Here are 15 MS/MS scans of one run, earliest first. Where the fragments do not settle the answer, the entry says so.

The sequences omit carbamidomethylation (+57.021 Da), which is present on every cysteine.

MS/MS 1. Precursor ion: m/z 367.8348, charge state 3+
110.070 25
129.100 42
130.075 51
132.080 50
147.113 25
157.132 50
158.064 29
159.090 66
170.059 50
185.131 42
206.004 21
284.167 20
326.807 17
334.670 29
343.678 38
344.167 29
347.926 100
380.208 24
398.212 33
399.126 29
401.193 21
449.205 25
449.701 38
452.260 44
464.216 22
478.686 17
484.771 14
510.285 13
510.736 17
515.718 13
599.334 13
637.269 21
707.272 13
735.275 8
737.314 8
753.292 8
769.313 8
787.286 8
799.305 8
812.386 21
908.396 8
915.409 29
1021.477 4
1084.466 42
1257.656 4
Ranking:
1. WNDCKGGHK [95%]
Theoretical neutral mass: 1100.4822 Da
Order taken from the database: C4-K5
Peak assignments: 147.113 y1, 284.167 y2, 398.212 y4, 343.678 y6(2+), 401.193 y7(2+), 915.409 y8, 449.205 y8-18(2+), 449.701 y8-17(2+), 399.126 b3-17, 110.070 Imm-H, 159.090 Imm-W

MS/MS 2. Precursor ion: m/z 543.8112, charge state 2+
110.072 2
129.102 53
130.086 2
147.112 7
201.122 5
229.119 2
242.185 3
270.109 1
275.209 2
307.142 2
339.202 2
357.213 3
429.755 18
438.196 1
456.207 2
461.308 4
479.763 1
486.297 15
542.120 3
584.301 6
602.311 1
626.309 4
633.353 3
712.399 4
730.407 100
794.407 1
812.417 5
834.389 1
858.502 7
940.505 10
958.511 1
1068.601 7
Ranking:
1. DLKPGDSVKK [99%]
Theoretical neutral mass: 1085.6081 Da
Order taken from the database: G5-D6, S7-V8
Peak assignments: 147.112 y1, 275.209 y2, 461.308 y4, 633.353 y6, 730.407 y7, 858.502 y8, 429.755 y8(2+), 486.297 y9(2+), 229.119 b2, 357.213 b3, 626.309 b6, 812.417 b8, 940.505 b9, 129.102 y1-18, 130.086 y1-17, 712.399 y7-18, 339.202 b3-18, 794.407 b8-18, 201.122 a2, 242.185 int(LK), 270.109 int(PGD), 456.207 int(PGDSV), 584.301 int(PGDSVK)

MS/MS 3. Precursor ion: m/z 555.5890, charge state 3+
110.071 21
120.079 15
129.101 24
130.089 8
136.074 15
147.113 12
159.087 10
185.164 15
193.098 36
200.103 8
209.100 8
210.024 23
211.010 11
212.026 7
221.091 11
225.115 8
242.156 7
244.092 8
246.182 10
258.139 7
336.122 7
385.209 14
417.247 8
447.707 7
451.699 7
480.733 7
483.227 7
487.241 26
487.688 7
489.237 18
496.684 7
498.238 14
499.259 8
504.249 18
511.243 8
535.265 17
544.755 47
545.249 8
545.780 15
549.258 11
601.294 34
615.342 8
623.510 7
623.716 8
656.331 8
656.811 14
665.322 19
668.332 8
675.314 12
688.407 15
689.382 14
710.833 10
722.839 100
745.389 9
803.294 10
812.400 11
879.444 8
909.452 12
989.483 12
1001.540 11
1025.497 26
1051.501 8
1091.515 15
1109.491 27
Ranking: no reliable match

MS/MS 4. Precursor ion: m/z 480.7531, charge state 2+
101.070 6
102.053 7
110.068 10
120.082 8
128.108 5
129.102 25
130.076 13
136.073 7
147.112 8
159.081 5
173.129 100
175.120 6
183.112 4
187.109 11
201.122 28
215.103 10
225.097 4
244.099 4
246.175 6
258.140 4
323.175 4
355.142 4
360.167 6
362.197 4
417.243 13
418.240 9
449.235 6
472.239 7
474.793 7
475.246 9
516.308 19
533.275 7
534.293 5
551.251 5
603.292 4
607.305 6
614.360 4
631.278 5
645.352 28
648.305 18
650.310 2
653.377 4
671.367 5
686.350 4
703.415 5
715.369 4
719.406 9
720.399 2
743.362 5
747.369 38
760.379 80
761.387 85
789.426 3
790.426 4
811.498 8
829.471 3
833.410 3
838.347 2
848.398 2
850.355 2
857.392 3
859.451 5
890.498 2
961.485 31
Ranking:
1. TVDEVIER [95%]
Theoretical neutral mass: 959.4924 Da
Order taken from the database: I6-E7
Peak assignments: 175.120 y1, 417.243 y3, 516.308 y4, 645.352 y5, 760.379 y6, 859.451 y7, 201.122 b2, 183.112 b2-18, 173.129 a2, 472.239 parent-17(2+), 102.053 Imm-E

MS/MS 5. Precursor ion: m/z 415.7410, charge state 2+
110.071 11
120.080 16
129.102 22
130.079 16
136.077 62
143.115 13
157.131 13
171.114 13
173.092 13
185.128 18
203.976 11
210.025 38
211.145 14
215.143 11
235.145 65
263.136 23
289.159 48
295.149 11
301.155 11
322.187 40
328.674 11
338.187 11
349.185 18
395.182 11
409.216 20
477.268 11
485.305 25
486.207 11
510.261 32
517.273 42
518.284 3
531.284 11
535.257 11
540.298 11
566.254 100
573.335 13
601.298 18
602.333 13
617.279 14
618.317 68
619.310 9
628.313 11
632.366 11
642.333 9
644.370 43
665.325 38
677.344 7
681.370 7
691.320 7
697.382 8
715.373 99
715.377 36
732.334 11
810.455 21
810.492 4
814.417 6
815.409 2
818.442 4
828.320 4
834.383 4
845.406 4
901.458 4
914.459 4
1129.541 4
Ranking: unassigned

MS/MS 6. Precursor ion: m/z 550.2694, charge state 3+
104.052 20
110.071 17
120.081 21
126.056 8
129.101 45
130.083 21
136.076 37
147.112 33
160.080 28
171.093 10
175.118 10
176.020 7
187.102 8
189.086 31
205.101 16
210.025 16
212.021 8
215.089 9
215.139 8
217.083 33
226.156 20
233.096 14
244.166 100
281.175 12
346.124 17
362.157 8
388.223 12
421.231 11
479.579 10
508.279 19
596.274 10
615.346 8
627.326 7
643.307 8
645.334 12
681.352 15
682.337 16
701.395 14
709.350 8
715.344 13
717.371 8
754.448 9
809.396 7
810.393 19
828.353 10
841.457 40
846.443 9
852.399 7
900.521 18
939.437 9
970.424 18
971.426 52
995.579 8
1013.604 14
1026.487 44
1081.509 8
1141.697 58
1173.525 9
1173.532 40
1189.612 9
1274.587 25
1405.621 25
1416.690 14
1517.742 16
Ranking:
1. MTFSSHHLSYVDPK [90%]
Theoretical neutral mass: 1647.7715 Da
Order taken from the database: F3-H7, L8-Y10, V11-D12
Peak assignments: 147.112 y1, 244.166 y2, 1416.690 y12, 1517.742 y13, 233.096 b2, 828.353 b7, 596.274 b10(2+), 1405.621 b12, 129.101 y1-18, 226.156 y2-18, 171.093 y3-18(2+), 362.157 b3-18, 1173.525 b10-18, 205.101 a2, 104.052 Imm-M, 110.071 Imm-H, 120.081 Imm-F, 136.076 Imm-Y

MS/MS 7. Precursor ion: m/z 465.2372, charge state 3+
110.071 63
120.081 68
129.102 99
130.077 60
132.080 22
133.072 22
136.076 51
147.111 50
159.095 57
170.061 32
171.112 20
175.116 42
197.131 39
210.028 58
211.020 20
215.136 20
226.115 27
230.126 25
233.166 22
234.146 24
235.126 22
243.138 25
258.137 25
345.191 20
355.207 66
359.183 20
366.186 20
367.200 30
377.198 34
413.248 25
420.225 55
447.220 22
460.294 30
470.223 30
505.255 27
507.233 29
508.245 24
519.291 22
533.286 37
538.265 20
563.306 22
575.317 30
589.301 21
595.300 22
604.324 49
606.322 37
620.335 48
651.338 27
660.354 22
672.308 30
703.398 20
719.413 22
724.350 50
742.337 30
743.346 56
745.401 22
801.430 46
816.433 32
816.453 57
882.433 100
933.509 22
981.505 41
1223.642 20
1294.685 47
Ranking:
1. QAALQSAEDLYGK [90%]
Theoretical neutral mass: 1392.6885 Da
Order taken from the database: Q1-Q5, S6-A7, D9-L10, Y11-G12
Peak assignments: 147.111 y1, 367.200 y3, 595.300 y5, 724.350 y6, 882.433 y8, 129.102 y1-18, 589.301 y11-17(2+), 136.076 Imm-Y

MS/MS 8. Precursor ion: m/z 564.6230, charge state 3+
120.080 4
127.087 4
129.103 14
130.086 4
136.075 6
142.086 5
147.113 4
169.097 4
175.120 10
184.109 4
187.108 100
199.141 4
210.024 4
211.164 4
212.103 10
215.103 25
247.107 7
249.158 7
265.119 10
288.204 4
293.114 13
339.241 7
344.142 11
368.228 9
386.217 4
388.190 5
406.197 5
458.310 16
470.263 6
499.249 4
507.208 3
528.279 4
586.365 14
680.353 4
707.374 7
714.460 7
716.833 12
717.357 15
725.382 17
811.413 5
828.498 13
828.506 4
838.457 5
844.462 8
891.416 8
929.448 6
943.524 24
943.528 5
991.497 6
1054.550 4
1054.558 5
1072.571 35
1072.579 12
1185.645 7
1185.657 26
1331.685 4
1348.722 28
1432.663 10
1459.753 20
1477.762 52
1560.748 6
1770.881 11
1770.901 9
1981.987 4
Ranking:
1. DVEYIEDNKQGILR [99%]
Theoretical neutral mass: 1690.8526 Da
Order taken from the database: D1-V2, G11-I12
Peak assignments: 175.120 y1, 288.204 y2, 458.310 y4, 586.365 y5, 714.460 y6, 828.506 y7, 943.528 y8, 1072.571 y9, 1185.657 y10, 1348.722 y11, 1477.762 y12, 215.103 b2, 344.142 b3, 507.208 b4, 1054.558 y9-18, 528.279 y9-17(2+), 1331.685 y11-17, 1459.753 y12-18, 187.108 a2, 265.119 int(EY-28), 293.114 int(EY), 406.197 int(EYI), 136.075 Imm-Y

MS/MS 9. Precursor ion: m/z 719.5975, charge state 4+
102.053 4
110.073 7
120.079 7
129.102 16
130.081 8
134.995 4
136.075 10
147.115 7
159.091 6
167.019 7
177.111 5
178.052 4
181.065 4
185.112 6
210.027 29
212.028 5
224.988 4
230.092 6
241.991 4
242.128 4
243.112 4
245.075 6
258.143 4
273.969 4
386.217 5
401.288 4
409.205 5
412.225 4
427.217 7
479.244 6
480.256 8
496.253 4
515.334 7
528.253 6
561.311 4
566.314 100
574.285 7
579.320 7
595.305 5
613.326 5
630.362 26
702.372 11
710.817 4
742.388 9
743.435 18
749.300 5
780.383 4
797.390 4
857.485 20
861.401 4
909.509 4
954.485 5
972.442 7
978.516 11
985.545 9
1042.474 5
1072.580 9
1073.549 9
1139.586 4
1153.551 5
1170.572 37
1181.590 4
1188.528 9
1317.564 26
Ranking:
1. ALGHTVYDDTDETGSTQAQNLNNIVAK [90%]
Theoretical neutral mass: 2874.3632 Da
Order taken from the database: A1-T5, T10-D11, T13-A26
Peak assignments: 147.115 y1, 480.256 b5, 579.320 b6, 742.388 b7, 972.442 b9, 1188.528 b11, 1317.564 b12, 129.102 y1-18, 561.311 b6-18, 528.253 b10-18(2+), 110.073 Imm-H, 136.075 Imm-Y

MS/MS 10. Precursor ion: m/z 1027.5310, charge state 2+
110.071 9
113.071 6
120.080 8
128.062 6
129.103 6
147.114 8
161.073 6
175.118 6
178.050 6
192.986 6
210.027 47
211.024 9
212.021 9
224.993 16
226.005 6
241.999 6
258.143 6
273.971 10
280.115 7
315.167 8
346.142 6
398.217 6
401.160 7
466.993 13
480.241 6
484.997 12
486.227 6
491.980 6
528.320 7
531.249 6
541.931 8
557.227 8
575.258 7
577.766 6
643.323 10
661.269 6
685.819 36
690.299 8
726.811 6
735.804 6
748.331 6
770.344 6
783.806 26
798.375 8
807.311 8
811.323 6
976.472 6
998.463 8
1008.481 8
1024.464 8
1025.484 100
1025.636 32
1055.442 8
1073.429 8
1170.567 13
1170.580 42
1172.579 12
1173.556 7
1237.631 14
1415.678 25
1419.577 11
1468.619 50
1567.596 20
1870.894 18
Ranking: no peptide assigned

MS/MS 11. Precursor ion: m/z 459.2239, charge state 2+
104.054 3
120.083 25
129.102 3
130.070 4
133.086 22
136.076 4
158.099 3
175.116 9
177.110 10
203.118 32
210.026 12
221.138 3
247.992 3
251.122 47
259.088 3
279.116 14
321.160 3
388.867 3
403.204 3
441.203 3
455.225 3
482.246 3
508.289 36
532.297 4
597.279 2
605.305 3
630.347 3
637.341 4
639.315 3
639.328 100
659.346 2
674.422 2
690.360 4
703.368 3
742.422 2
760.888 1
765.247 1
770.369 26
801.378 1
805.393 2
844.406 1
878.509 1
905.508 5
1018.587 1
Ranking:
1. FMMGLYR [80%]
Peak assignments: 508.289 y4, 639.328 y5, 770.369 y6, 279.116 b2, 321.160 y2-17, 251.122 a2, 104.054 Imm-M, 120.083 Imm-F, 136.076 Imm-Y

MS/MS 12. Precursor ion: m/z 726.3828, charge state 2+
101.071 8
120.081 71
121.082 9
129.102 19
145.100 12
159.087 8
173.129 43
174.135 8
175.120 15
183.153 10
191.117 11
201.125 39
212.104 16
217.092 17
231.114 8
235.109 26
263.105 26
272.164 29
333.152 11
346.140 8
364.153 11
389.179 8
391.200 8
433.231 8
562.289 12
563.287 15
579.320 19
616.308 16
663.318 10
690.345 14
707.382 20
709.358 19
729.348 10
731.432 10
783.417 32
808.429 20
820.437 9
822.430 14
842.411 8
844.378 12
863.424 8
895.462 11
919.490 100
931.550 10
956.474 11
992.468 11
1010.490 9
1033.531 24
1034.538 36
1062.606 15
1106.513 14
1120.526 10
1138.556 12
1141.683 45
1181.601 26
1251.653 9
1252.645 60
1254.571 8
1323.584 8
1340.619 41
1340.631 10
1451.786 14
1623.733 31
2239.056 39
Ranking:
1. TVAFNPLFEQASK [95%]
Theoretical neutral mass: 1450.7456 Da
Order taken from the database: T1-V2, E9-K13
Peak assignments: 562.289 y5, 709.358 y6, 822.430 y7, 919.490 y8, 1033.531 y9, 1251.653 y11, 201.125 b2, 272.164 b3, 129.102 y1-18, 173.129 a2, 101.071 Imm-Q, 120.081 Imm-F, 121.082 Imm-F iso1
Another precursor seems to contribute: FDTANSQFTQHLPEFKNPWSDENSTQEFKR, charge 5, m/z 726.54; its peaks: 175.120 y1, 263.105 b2, 364.153 b3, 1138.556 y9, 1340.619 y11, 2239.056 y18

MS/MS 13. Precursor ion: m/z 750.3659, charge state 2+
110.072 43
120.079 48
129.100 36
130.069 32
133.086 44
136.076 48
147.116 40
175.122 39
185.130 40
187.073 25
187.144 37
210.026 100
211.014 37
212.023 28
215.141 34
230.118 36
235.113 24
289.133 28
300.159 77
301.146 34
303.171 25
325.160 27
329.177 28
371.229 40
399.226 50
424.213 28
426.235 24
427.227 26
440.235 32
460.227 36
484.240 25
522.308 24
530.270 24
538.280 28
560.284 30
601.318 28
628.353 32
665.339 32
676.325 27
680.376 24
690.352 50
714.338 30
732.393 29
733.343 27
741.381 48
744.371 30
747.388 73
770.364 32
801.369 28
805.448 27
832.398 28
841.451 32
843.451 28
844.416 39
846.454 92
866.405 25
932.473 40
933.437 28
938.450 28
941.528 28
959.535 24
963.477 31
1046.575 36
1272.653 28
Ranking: no confident match

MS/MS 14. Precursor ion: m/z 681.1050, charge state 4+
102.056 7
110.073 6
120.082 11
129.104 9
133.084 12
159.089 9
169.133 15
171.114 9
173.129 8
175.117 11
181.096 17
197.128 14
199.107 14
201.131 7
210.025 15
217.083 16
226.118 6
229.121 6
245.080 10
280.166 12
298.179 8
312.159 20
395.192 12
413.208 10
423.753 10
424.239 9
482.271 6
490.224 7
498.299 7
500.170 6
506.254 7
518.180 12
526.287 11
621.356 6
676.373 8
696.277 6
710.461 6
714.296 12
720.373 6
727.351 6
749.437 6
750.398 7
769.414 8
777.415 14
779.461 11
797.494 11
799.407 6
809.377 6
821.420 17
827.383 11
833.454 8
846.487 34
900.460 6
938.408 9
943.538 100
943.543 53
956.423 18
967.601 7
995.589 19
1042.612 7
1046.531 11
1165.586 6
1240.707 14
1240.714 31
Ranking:
1. DEGDTPVIEPVDTLPTVPPGFKLER [90%]
Theoretical neutral mass: 2720.3909 Da
Order taken from the database: D1-E2, G3-T5, P6-V7, P10-L14, P15-T16, G20-E24
Peak assignments: 175.117 y1, 749.437 y6, 846.487 y7, 423.753 y7(2+), 943.538 y8, 1042.612 y9, 1240.707 y11, 245.080 b2, 518.180 b5, 714.296 b7, 827.383 b8, 956.423 b9, 500.170 b5-18, 696.277 b7-18, 809.377 b8-18, 938.408 b9-18, 217.083 a2, 280.166 int(TPV-18), 298.179 int(TPV), 312.159 int(PVD), 413.208 int(DTPV), 526.287 int(PVDTL), 102.056 Imm-E, 120.082 Imm-F

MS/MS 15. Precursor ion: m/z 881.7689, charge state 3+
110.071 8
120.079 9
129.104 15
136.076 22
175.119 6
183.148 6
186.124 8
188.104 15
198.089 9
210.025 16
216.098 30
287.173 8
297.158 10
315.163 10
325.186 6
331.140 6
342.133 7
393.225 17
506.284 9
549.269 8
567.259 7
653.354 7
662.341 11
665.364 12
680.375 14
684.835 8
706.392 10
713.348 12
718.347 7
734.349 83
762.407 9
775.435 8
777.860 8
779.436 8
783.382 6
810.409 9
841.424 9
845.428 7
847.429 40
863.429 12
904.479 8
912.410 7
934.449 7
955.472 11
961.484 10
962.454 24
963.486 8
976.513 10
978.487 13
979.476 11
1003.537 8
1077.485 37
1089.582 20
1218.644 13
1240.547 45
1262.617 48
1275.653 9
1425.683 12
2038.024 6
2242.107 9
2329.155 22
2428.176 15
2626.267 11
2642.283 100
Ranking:
1. NTVSGFKEILEGKYDDLPEDAFR [99%]
Theoretical neutral mass: 2642.2864 Da
Order taken from the database: N1-T2, G5-F6, K7-E8, P18-D20, A21-F22
Peak assignments: 175.119 y1, 393.225 y3, 734.349 y6, 847.429 y7, 962.454 y8, 1077.485 y9, 1240.547 y10, 684.835 y11(2+), 1425.683 y12, 713.348 y12(2+), 777.860 y13(2+), 2038.024 y17, 2242.107 y19, 2329.155 y20, 2428.176 y21, 216.098 b2, 315.163 b3, 863.429 b8, 976.513 b9, 1089.582 b10, 1218.644 b11, 1275.653 b12, 841.424 b15(2+), 955.472 b17(2+), 198.089 b2-18, 297.158 b3-18, 845.428 b8-18, 188.104 a2, 287.173 a3, 186.124 int(GK), 120.079 Imm-F, 136.076 Imm-Y

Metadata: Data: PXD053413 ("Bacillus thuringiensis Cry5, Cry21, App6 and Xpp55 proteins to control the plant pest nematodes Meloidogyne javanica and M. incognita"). The sample material stems from Bacillus thuringiensis. The study tested the toxicity of Bacillus thuringiensis crystal proteins (Cry5, Cry21, App6, Xpp55) against the root-knot nematodes Meloidogyne javanica and M. incognita, in vitro and in planta with wild Bt strains. A single proteomic run was acquired, probably to identify the crystal proteins of a Bt strain. The digestion used trypsin. The experiment used TripleTOF 6600 as its mass spectrometer.